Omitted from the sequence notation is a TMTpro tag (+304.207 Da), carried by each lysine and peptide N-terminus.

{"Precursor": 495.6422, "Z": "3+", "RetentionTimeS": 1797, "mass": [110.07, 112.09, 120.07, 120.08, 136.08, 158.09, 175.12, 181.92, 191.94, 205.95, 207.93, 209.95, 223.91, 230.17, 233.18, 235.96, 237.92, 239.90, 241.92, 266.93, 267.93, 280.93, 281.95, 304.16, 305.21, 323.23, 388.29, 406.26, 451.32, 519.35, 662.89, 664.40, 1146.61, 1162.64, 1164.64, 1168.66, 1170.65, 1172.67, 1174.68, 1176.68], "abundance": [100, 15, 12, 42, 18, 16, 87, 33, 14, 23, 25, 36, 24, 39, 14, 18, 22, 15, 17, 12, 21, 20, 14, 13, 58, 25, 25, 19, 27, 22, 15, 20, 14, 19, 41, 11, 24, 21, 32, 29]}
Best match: TLVEMKR [fairly high, 90%]
Elemental formula: C53[13C]14H119N13[15N]4O17S | Precursor mass error: +0.4 ppm | Cleavages seen: 3 of 6 | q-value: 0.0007 | From protein: KxDL motif-containing protein 1 (KXD1, Q9BQD3) | Measured neutral mass: 1483.905 Da
Explained peaks:
112.09 imm(R-NH3)
158.09 y1-NH3
175.12 y1
305.21 whole tag
406.26 b1
519.35 b2

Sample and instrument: Sample species: Homo sapiens. Experimental condition: strain: LNCaP; material: nuclear lysate. Proteins were proteolysed with trypsin. Recorded with HCD fragmentation (instrument: Orbitrap Exploris 480).